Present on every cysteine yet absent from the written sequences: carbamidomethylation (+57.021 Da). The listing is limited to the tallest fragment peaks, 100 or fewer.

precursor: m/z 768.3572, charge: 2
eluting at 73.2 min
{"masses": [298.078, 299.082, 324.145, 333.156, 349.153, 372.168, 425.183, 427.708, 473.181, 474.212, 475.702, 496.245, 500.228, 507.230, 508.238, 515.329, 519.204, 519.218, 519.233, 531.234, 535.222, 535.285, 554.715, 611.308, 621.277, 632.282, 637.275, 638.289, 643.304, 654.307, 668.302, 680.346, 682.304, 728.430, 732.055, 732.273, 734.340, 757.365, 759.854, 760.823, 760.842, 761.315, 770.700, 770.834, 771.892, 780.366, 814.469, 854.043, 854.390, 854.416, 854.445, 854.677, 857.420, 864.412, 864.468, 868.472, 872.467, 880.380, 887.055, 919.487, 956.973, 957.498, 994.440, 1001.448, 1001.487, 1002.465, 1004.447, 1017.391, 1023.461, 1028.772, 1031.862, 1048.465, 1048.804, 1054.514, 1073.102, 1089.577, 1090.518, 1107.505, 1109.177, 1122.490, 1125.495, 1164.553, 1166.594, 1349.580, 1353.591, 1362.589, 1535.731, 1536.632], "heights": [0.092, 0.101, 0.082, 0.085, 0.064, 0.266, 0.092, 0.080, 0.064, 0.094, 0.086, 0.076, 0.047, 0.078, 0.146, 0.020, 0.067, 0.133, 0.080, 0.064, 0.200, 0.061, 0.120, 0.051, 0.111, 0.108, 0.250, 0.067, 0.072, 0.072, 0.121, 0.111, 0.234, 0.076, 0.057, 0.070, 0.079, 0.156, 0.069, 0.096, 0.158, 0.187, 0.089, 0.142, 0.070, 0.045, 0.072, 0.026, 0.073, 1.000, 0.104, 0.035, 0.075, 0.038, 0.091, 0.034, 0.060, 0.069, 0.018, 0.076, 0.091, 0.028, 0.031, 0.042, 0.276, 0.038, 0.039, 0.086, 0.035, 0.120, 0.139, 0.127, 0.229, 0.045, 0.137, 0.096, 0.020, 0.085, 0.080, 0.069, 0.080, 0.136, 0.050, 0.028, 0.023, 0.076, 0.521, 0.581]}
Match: WGQYFPNFGTYR (fairly high, 90%)
Modifications: none
Calculated monoisotopic mass: 1534.6993 Da
Share of listed intensity explained: 25%
Backbone bonds with an ion: 4 of 11
Peak annotations: 349.153 is internal GQY, 372.168 is b3, 427.708 is y7^2+, 638.289 is y10-17^2+, 654.307 is a5, 682.304 is b5, 757.365 is y6, 759.854 is parent-17^2+, 854.416 is y7, 1001.487 is y8, 1164.553 is y9

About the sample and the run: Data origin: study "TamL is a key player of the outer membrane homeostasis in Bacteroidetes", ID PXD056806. The sample under study is from Flavobacterium johnsoniae. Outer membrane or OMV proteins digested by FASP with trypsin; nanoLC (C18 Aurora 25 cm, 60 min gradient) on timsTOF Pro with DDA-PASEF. Digested with trypsin. Run on timsTOF Pro.